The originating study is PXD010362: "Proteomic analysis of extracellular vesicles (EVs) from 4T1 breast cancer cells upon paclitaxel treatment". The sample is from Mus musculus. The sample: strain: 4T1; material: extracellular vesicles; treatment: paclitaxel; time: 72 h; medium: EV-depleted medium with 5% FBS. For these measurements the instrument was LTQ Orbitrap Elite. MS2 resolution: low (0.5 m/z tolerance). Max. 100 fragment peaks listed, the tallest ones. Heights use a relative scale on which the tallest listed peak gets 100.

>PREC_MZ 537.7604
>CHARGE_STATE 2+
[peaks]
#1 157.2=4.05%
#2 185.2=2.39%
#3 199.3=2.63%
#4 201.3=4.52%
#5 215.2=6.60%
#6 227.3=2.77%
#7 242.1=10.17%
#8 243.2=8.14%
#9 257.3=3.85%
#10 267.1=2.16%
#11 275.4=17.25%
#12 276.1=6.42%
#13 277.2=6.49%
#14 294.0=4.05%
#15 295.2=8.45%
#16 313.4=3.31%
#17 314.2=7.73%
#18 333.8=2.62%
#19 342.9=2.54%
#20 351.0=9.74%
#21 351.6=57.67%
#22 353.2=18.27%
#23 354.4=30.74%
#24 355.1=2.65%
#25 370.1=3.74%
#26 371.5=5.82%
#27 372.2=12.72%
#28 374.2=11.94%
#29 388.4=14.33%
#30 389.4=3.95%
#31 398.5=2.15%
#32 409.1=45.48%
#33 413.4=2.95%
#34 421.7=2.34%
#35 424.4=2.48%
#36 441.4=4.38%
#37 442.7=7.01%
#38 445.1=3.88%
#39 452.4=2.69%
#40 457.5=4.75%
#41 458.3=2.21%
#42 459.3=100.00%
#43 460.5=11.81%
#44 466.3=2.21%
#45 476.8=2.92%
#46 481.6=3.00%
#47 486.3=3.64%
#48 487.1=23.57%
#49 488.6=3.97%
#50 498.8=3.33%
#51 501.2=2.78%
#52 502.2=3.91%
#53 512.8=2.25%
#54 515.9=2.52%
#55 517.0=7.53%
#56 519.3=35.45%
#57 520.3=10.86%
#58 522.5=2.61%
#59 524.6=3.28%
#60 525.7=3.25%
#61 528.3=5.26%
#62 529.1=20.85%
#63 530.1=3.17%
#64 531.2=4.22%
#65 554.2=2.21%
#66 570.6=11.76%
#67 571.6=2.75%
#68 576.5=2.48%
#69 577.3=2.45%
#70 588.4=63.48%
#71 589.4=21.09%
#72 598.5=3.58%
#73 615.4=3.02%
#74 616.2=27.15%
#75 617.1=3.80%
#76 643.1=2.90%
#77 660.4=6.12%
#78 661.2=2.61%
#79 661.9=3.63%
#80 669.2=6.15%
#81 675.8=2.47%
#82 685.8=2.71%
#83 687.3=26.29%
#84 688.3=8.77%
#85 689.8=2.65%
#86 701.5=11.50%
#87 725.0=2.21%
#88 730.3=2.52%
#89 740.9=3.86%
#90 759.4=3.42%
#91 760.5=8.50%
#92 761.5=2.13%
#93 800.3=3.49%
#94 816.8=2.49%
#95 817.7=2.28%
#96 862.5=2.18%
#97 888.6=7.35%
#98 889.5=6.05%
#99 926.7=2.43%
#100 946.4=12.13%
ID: (-17.03)-C(+57.02)DDLEALKK (very high, 99%)
Elemental formula: C45H75N11O17S
Explained intensity: 53%
Cleavages seen: 6 of 8
Source protein: Integrin beta-1 (Itgb1, P09055)
Position in protein: 64-72
Neutral mass: 1073.506 Da
Ion assignments: y2 at 275.4, y3 at 388.4, y4 at 459.3, y5 at 588.4, y6 at 701.5, y6++ at 351.6, y7++ at 409.1, b3 at 374.2, b4 at 487.1, b5 at 616.2, b6 at 687.3, b7 at 800.3, b6-H2O at 669.2, precursor-H2O++ at 529.1, y3 iso1 at 389.4, y4 iso1 at 460.5, y5 iso1 at 589.4, b5 iso1 at 617.1, b6 iso1 at 688.3